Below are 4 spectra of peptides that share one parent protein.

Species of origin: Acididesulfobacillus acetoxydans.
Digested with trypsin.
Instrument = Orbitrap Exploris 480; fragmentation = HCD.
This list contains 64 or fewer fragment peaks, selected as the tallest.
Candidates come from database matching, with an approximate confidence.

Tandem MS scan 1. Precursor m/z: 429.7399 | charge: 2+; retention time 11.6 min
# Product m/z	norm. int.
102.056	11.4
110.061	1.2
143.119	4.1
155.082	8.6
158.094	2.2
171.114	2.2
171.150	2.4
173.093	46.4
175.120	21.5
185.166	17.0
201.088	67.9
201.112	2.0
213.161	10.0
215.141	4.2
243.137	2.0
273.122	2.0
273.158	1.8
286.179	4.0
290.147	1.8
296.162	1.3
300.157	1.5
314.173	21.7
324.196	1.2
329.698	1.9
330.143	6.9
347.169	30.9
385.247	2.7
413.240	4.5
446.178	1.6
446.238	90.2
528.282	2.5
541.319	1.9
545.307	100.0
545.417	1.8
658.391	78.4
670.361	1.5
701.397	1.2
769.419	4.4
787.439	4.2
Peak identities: 175.120 -> y1 | 290.147 -> y2 | 347.169 -> y3 | 446.238 -> y4 | 545.307 -> y5 | 273.158 -> y5^2 | 658.391 -> y6 | 329.698 -> y6^2 | 787.439 -> y7 | 201.088 -> b2 | 314.173 -> b3 | 413.240 -> b4 | 158.094 -> y1-NH3 | 273.122 -> y2-NH3 | 330.143 -> y3-NH3 | 528.282 -> y5-NH3 | 769.419 -> y7-H2O | 296.162 -> b3-H2O | 173.093 -> a2 | 286.179 -> a3 | 385.247 -> a4 | 185.166 -> internal IV-CO | 213.161 -> internal IV | 215.141 -> internal EI-CO | 243.137 -> internal EI | 102.056 -> imm(E)
Proposed peptide: AEIVVGDR
Posterior probability: 0.99

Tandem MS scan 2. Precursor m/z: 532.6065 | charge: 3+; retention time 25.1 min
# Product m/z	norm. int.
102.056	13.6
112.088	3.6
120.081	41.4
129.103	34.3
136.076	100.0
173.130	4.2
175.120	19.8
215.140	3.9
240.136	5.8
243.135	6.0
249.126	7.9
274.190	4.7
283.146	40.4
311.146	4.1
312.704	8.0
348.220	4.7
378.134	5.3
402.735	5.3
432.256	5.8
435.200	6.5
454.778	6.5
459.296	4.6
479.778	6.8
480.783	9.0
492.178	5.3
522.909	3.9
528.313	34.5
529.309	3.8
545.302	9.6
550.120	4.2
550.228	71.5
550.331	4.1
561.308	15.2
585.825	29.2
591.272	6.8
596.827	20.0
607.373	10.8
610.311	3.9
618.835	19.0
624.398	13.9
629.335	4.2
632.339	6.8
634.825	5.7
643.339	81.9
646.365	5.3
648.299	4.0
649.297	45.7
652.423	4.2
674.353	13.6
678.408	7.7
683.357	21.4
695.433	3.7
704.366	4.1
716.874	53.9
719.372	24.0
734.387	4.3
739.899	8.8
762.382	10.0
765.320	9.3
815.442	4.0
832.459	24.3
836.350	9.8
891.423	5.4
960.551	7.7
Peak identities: 175.120 -> y1 | 624.398 -> y5 | 312.704 -> y5^2 | 695.433 -> y6 | 348.220 -> y6^2 | 454.778 -> y8^2 | 528.313 -> y9^2 | 585.825 -> y10^2 | 643.339 -> y11^2 | 716.874 -> y12^2 | 607.373 -> y5-NH3 | 678.408 -> y6-NH3 | 634.825 -> y11-NH3^2 | 283.146 -> a2 | 378.134 -> internal FDD | 492.178 -> internal DDFN | 112.088 -> imm(R-NH3) | 120.081 -> imm(F) | 136.076 -> imm(Y)
Proposed peptide: YFDDFNVAPPVRR
Posterior probability: 0.99
Probable co-eluting peptide: RYDDVLEFEKLSAEERK (4+, m/z 532.53): 432.256 -> y3 | 435.200 -> b3 | 550.228 -> b4 | 632.339 -> y5 | 649.297 -> b5 | 719.372 -> y6 | 762.382 -> b6 | 832.459 -> y7 | 891.423 -> b7 | 960.551 -> y8

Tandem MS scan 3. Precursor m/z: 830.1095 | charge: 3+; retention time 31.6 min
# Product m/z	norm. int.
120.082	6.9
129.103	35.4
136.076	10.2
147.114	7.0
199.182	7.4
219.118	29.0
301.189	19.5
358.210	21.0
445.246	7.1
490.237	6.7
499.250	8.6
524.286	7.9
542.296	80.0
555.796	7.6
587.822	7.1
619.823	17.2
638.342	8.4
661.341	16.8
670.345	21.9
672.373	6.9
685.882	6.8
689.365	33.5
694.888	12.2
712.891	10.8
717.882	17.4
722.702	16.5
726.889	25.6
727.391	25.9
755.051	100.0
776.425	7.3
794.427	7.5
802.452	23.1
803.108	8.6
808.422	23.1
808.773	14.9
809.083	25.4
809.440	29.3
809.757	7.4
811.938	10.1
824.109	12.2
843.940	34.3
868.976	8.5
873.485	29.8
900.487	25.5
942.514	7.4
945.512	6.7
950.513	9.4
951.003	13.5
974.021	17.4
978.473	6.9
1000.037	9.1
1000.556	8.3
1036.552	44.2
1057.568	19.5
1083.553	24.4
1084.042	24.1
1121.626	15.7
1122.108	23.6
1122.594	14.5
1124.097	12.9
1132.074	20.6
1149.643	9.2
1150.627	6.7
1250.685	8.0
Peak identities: 147.114 -> y1 | 301.189 -> y3 | 358.210 -> y4 | 445.246 -> y5 | 542.296 -> y6 | 689.365 -> y7 | 802.452 -> y8 | 873.485 -> y9 | 1036.552 -> y10 | 1149.643 -> y11 | 1250.685 -> y12 | 950.513 -> y17^2 | 1057.568 -> y19^2 | 490.237 -> b4 | 499.250 -> b8^2 | 555.796 -> b9^2 | 619.823 -> b10^2 | 670.345 -> b11^2 | 726.889 -> b12^2 | 808.422 -> b13^2 | 843.940 -> b14^2 | 900.487 -> b15^2 | 974.021 -> b16^2 | 129.103 -> y1-H2O | 524.286 -> y6-H2O | 661.341 -> b11-H2O^2 | 717.882 -> b12-H2O^2 | 219.118 -> a2 | 808.773 -> parent-CH4SO^3 | 824.109 -> parent-H2O^3 | 120.082 -> imm(F) | 136.076 -> imm(Y) | 727.391 -> b12^2 isotope
Proposed peptide: M[+15.9949]VKDVHRDLQTIYALFPSGPGK
Posterior probability: 0.99

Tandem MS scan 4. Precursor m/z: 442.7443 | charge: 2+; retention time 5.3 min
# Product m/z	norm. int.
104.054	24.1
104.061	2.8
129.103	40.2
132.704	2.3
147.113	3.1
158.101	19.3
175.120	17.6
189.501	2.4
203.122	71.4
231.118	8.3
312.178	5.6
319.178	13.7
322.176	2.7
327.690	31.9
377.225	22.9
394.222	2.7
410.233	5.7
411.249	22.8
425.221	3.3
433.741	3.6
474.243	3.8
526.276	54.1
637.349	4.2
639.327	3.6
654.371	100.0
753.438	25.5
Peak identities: 175.120 -> y1 | 312.178 -> y2 | 411.249 -> y3 | 526.276 -> y4 | 654.371 -> y5 | 327.690 -> y5^2 | 753.438 -> y6 | 377.225 -> y6^2 | 231.118 -> b2 | 474.243 -> b4 | 394.222 -> y3-NH3 | 637.349 -> y5-NH3 | 319.178 -> y5-NH3^2 | 203.122 -> a2 | 433.741 -> parent-H2O^2 | 104.054 -> imm(M)
Proposed peptide: MVKDVHR
Posterior probability: 0.99

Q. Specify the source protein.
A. DsrC-like domain (DEACI_0677, A0A8S0W1W2).

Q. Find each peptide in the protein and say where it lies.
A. AEIVVGDR (2-9), YFDDFNVAPPVRR (55-67), MVKDVHR (68-74), MVKDVHRDLQTIYALFPSGPGK (68-89).

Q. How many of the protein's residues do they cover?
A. Coverage by residue: 43 of 104 (41%).